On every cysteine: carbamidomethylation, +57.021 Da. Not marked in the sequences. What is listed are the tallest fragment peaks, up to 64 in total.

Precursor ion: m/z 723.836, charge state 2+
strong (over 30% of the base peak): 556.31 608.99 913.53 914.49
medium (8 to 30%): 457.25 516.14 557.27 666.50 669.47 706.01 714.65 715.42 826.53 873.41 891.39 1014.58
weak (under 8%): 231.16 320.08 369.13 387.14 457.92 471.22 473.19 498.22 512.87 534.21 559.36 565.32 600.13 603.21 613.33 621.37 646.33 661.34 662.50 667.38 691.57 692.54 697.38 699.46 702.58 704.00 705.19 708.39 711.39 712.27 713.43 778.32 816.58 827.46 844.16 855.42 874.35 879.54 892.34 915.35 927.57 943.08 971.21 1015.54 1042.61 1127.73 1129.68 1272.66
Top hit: DDSSEPFLPFHR [0.99]
Chemical formula: C65H91N17O21
Calculated monoisotopic mass: 1445.6575 Da
Bond coverage: 9 of 11
Protein: SMP-30/Gluconolactonase/LRE-like region domain-containing protein (KP509_08G052000, A0A8T2UAG0)
Order taken from the database: P9-H11
Identified fragments: b2 231.16 | b4-H2O 387.14 | y7++ 457.25 | b5-H2O 516.14 | b5 534.21 | y4 556.31 | y4 isotope 557.27 | y9++ 565.32 | a6 603.21 | y10++ 608.99 | b6-H2O 613.33 | y11++ 666.50 | y5 669.47 | precursor-H2O++ 714.65 | b7 778.32 | y6 816.58 | b8-H2O 873.41 | b8-H2O isotope 874.35 | b8 891.39 | b8 isotope 892.34 | y7 913.53 | y7 isotope 914.49 | y8 1042.61 | y9 1129.68 | b11 1272.66

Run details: Source species: Ceratopteris richardii. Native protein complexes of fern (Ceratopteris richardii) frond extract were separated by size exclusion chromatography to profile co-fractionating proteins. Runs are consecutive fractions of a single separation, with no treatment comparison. Digestion was done with trypsin. Spectra from Orbitrap Fusion. MS2 resolution: low (0.5 m/z tolerance).